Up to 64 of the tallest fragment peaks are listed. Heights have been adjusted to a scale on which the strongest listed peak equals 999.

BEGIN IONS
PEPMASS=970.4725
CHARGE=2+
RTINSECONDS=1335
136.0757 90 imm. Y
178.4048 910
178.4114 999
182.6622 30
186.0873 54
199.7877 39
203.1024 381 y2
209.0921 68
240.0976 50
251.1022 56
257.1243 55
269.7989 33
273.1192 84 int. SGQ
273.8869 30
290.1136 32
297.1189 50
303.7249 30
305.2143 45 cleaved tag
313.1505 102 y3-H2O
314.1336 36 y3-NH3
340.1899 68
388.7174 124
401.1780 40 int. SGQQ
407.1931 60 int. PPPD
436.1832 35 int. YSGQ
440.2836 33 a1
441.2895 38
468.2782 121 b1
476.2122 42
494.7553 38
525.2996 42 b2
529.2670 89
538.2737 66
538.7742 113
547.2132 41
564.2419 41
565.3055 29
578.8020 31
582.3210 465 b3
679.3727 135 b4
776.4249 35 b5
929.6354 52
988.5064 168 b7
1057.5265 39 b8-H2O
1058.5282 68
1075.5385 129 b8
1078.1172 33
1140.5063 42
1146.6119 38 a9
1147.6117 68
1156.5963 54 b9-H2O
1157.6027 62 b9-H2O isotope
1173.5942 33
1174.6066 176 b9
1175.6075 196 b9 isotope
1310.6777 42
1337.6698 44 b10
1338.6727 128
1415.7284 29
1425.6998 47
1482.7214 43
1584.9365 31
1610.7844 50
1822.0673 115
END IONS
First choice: [TMTpro]-YGGPPPDSVYSGQQPS
Estimated confidence: confident, 99%
Alternatives: none
Modified residues: a TMTpro tag on the N-terminus
Molecular formula: C80[13C]7H127N19[15N]2O29
Calculated monoisotopic mass: 1938.9284 Da
Matched intensity: 40%
From protein: Heterogeneous nuclear ribonucleoprotein Q (SYNCRIP, O60506)
Location: 144-159
Organism: Homo sapiens
Measured neutral mass: 1938.930 Da
Order not fixed by the main ion series: P6-D7, S11-Q14, P15-S16

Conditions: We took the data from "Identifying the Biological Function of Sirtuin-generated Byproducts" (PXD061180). organism=Homo sapiens. Conditions of this sample: strain: HCT116; material: cell lysate; extract: soluble fraction after 48-58 °C heat gradient; multiplexed treatments: water control, O-acetyl-ADP-ribose, ADP-ribose, nicotinamide, NAD, AMP (1 mM each). Proteolytic enzyme: trypsin. The peptide ions were fragmented by HCD; the mass spectrometer was Orbitrap Fusion Lumos.